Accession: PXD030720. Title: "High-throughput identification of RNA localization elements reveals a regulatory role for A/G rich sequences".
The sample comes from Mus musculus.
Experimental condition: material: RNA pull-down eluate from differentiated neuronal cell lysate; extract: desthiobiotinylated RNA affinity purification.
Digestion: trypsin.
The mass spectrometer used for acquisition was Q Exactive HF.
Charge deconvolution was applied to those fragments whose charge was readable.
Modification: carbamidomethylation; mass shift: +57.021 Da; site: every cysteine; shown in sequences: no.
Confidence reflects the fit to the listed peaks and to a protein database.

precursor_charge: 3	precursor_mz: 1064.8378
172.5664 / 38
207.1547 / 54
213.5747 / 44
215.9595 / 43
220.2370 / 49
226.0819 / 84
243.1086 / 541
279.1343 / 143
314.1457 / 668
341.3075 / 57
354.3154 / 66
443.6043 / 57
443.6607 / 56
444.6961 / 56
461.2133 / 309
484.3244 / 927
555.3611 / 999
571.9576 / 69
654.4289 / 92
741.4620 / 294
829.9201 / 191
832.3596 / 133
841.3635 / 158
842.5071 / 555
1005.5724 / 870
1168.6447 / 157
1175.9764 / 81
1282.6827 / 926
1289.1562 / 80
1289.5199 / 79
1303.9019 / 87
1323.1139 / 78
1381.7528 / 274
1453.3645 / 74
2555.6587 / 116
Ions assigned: 226.0819 [b2-NH3] | 243.1086 [b2] | 314.1457 [b3] | 461.2133 [b4] | 484.3244 [y4] | 555.3611 [y5] | 654.4289 [y6] | 741.4620 [y7] | 832.3596 [b7-H2O] | 842.5071 [y8] | 1005.5724 [y9] | 1168.6447 [y10] | 1282.6827 [y11] | 1381.7528 [y12]
Best hit: NQAFIEM(+15.99)NTEEAANTMVNYYTSVAPVLR
Chance of being right: 0.55
Could also be: NQAFIEMNTEEAANTM(+15.99)VNYYTSVAPVLR, 0.35
Species: Mus musculus